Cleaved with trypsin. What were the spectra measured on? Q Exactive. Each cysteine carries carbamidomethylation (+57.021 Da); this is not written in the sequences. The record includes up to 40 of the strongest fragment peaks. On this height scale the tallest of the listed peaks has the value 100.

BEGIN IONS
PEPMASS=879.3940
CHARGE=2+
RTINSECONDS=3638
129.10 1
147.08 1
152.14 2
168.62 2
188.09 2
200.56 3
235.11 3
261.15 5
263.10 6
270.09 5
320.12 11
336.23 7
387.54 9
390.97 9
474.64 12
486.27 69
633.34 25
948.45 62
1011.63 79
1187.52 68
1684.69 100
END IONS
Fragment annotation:
  486.27 y4+
  948.45 y7+
  633.34 y5+
  320.12 b3+
  263.10 b2+
  261.15 y2+
  235.11 a2+
  129.10 y1-H2O+
Peptide matches:
* FDGFDLDWEFPQNK (highly likely, 90%)
Formula: C83H108N18O25; Monoisotopic mass: 1756.7733 Da; Precursor mass error: +0.1 ppm; Share of listed intensity explained: 38%; Cleavages seen: 6 of 13; Order not fixed by the main ion series: F1-D2, F4-D7, W8-E9, P11-Q12, N13-K14